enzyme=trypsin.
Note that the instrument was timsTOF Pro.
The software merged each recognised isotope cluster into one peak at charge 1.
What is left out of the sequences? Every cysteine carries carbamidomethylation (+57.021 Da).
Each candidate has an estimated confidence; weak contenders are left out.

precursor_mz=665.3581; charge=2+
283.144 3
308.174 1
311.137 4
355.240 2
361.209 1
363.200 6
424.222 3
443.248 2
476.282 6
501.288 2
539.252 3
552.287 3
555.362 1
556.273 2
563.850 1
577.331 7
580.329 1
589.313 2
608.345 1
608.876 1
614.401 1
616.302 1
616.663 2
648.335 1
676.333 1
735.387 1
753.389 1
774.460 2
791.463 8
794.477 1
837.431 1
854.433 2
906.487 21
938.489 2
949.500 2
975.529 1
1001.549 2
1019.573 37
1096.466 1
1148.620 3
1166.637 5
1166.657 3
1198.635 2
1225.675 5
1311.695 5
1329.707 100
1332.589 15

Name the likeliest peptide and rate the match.
1) YFLDK(hib)TLTSR: 0.90

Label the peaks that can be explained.
1329.707: p; 1019.573: y8; 906.487: y7; 791.463: y6; 577.331: y5; 363.200: y3; 476.282: y4; 1166.637: y9; 311.137: b2; 424.222: b3; 539.252: b4; 1148.620: y9-H2O; 283.144: a2; 854.433: b6; 949.500: b7-H2O; 501.288: y8-H2O²⁺; 443.248: int(LDK(hib)); 1001.549: y8-H2O; 753.389: b5

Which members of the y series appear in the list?
y3, y4, y5, y6, y7, y8 and y9.

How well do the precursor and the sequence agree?
With a calculated m/z of 665.3561, the error comes to +3.0 ppm.